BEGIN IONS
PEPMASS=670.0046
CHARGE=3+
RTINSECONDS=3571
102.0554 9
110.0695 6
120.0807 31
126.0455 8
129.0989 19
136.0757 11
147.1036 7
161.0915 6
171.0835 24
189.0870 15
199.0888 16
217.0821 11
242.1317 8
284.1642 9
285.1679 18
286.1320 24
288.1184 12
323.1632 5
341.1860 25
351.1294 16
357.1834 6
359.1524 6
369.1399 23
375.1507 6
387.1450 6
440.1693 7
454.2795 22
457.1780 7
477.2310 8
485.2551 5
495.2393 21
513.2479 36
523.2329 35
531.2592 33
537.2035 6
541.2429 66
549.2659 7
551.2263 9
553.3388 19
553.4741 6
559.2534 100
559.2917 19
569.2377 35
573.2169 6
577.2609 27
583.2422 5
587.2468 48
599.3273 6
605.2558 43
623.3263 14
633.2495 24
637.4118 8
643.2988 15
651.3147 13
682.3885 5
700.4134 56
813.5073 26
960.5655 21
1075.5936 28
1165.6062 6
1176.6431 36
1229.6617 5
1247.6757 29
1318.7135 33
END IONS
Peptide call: ESSTADVAATDFIFVIGHK
Chance of being right: 99%
Elemental formula: C90H138N22O30; Precursor mass error: -1.5 ppm; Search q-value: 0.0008; Neutral mass: 2006.992 Da; Order not shown by the fragments: E1-S2, S3-V7, F12-I13, F14-V15, I16-K19
Marked peaks: 700.4134 [y6], 1176.6431 [y10], 1318.7135 [y12], 120.0807 [imm(F)], 1247.6757 [y11], 1075.5936 [y9], 454.2795 [y4], 960.5655 [y8], 189.0870 [a2], 288.1184 [internal TAD], 217.0821 [b2], 102.0554 [a1], 477.2310 [internal TDFI], 375.1507 [internal STAD], 573.2169 [b6-H2O], 110.0695 [imm(H)], 1229.6617 [y11-H2O]

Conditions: Protein digestion was performed with trypsin.